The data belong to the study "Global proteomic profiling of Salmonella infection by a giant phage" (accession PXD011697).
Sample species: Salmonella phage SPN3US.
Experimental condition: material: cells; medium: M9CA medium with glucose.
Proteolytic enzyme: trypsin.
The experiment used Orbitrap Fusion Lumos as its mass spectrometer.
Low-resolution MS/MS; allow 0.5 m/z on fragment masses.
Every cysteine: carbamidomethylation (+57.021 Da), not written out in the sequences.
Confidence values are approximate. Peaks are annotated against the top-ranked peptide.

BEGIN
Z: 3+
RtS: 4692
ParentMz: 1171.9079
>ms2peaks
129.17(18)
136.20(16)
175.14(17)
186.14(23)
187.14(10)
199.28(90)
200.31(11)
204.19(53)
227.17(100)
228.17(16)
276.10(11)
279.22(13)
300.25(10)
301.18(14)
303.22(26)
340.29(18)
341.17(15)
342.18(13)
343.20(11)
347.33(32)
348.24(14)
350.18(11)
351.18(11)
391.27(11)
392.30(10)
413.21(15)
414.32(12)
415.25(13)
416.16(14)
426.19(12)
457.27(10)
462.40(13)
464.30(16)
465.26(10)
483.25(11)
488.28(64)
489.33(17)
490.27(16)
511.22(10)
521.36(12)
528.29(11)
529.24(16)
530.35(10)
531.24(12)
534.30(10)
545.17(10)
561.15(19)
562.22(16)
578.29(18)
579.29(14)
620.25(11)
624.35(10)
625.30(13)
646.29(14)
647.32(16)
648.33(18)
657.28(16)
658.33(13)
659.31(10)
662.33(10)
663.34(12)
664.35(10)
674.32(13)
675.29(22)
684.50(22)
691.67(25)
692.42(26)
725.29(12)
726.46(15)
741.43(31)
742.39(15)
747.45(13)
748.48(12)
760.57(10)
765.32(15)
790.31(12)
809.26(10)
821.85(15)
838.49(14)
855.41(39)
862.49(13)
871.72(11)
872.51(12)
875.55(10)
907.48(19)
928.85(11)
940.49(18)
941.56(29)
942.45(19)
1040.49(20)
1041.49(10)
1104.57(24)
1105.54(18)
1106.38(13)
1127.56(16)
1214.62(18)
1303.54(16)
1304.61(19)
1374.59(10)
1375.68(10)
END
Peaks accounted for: 204.19 (y2 +GK), 303.22 (y3 +V), 488.28 (y5 +GQ), 684.50 (y7 +PV), 741.43 (y8 +G), 855.41 (y9 +N), 1040.49 (y11 +GQ), 1127.56 (y12 +S), 1214.62 (y13 +S), 227.17 (b2 +LI), 340.29 (b3 +L), 186.14 (y2-H2O), 413.21 (y4-H2O), 838.49 (y9-NH3), 534.30 (b5-H2O), 663.34 (b6-NH3), 199.28 (a2), 136.20 (imm(Y)), 489.33 (y5 M+1), 742.39 (y8 M+1)
Shortlist:
#1 LILPDQGLHVDGGQYDM(+15.99)VNAFSSGQNGPVGQVGK (0.90)
Modifications: oxidation on M17; Chemical formula: C152H237N43O51S; Precursor mass error: +0.7 ppm; Matched intensity: 35%; Bonds covered: 11 of 33; Source protein: Putative virion structural protein 24 (SPN3US_0255, G5DEZ8); Neutral mass: 3512.702 Da